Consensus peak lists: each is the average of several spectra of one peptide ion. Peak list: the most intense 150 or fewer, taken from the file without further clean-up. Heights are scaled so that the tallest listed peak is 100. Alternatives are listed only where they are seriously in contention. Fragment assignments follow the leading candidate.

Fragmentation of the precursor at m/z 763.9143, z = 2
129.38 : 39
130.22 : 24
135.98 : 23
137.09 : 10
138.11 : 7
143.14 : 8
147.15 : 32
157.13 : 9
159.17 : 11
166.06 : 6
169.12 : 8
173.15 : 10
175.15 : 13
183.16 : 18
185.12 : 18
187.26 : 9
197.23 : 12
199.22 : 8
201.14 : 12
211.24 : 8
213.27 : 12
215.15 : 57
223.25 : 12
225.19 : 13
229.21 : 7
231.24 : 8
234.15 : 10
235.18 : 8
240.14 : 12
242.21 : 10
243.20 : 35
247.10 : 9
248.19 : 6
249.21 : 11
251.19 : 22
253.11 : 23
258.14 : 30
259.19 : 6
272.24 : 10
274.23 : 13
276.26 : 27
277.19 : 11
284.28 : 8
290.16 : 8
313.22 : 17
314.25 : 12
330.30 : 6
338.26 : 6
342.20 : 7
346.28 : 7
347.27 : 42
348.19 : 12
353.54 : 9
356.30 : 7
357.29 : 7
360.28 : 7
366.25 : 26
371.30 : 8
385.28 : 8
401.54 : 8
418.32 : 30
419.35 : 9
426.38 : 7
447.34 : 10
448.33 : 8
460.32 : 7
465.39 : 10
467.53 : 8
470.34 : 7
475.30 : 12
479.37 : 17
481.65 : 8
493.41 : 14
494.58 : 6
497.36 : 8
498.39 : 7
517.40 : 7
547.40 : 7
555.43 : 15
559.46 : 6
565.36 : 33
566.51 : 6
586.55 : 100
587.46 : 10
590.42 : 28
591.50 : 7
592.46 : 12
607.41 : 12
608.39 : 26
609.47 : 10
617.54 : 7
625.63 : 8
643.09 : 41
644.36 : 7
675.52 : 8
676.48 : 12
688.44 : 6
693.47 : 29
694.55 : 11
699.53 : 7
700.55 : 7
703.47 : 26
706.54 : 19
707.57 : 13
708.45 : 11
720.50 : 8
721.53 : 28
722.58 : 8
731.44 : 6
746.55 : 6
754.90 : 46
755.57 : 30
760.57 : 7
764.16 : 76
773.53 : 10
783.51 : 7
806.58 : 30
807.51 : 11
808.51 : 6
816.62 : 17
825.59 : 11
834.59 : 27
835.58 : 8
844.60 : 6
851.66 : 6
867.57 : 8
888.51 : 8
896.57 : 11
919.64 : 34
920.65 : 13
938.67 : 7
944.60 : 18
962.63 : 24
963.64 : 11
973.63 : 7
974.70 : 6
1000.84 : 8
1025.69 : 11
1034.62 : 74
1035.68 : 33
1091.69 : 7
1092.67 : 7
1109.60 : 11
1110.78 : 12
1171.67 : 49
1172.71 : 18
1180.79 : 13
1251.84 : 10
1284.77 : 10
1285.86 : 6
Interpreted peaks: y1 (147.15), a2 (215.15), b2-18 (225.19), b2 (243.20), y2 (276.26), y3-17 (330.30), b3-18 (338.26), y3 (347.27), b3 (356.30), y4 (418.32), y4 isotope (419.35), y8^2 (460.32), a4 (465.39), b4-18 (475.30), b4 (493.41), b4 isotope (494.58), y5-18 (547.40), y5 (565.36), y5 isotope (566.51), y10^2 (586.55), b5-18 (590.42), b5-18 isotope (591.50), b5 (608.39), b5 isotope (609.47), y11^2 (643.09), y6-18 (675.52), y6 (693.47), y6 isotope (694.55), y12^2 (699.53), b6-18 (703.47), b6 (721.53), b6 isotope (722.58), precursor-18^2 (754.90), y7 (806.58), y7 isotope (807.51), b7-18 (816.62), b7 (834.59), b7 isotope (835.58), y8 (919.64), y8 isotope (920.65), b8-18 (944.60), b8 (962.63), b8 isotope (963.64), y9 (1034.62), y9 isotope (1035.68), b9-18 (1091.69), b9-17 (1092.67), b9 (1109.60), y10 (1171.67), y10 isotope (1172.71), b10 (1180.79), b11 (1251.84), y11 (1284.77), y11 isotope (1285.86)
Peptide: EILHDLLQFAAEK
Probability correct: 99%
Formula: C70H111N17O21
Calculated monoisotopic mass: 1525.8140 Da
Order not shown by the fragments: none

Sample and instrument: The analysed material came from Zea mays. Acquired with HCD fragmentation. Fragment masses are of low resolution, good to about 0.5 m/z.